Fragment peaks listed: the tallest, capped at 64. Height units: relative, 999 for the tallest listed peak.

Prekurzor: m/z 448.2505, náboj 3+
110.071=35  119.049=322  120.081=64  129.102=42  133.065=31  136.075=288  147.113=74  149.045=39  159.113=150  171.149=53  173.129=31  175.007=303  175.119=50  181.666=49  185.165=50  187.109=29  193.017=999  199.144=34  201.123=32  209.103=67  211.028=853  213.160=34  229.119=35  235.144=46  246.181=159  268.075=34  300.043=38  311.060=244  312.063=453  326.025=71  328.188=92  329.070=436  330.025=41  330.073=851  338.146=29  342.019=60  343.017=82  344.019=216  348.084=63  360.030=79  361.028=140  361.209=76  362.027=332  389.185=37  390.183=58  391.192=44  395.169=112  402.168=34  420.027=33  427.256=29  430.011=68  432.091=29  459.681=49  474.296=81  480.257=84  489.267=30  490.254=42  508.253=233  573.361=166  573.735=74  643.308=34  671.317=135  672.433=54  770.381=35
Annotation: imm. H at 110.071; y1-H2O+ at 129.102; imm. Y at 136.075; y1+ at 147.113; b2+ at 209.103; y2+ at 246.181; b3+ at 338.146; y3+ at 361.209; b4+ at 395.169; y4+ at 474.296; a5+ at 480.257; b5+ at 508.253; y5+ at 573.361; b6+ at 671.317; y6+ at 672.433; b7+ at 770.381
Peptide call: HAEGIYVVIDVK, probability 99%
Modifications: none; Chemical formula: C62H99N15O18; Calculated monoisotopic mass: 1341.7293 Da; Explained intensity: 19%; Residues the ladder does not order: H1-A2

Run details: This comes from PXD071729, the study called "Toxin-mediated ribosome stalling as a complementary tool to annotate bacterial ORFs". Taxonomy: Mycobacterium tuberculosis H37Rv. The peptides result from digestion with trypsin. Tandem mass spectra were obtained on Orbitrap Eclipse.